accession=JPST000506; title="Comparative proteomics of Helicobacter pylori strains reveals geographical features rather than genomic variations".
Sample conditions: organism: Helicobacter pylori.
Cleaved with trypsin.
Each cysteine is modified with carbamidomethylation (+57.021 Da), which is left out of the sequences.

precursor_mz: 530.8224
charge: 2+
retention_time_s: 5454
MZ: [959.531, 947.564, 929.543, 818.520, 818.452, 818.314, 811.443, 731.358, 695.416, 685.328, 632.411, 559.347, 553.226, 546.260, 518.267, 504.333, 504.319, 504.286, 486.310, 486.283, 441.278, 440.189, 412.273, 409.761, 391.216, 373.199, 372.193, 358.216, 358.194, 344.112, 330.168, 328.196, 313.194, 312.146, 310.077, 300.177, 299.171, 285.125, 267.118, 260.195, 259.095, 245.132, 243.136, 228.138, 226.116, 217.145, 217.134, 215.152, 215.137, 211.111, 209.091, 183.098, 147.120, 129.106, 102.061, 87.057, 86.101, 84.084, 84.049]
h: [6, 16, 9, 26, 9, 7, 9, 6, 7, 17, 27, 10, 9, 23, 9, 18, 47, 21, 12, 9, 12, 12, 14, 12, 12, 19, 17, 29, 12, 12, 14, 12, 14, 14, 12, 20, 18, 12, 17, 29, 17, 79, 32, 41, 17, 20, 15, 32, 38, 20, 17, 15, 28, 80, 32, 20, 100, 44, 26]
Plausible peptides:
#1 LESVKPFLK, high
Calculated monoisotopic mass: 1059.6328 Da; Precursor mass error: -2.4 ppm; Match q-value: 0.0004
Fragment ions: 260.195 -> y2 +LK, 504.319 -> y4 +PF, 632.411 -> y5 +K, 818.520 -> y7 +SV, 409.761 -> y7(2+), 947.564 -> y8 +E, 243.136 -> b2 +LE, 330.168 -> b3 +S, 486.310 -> y4-18, 929.543 -> y8-18, 215.137 -> a2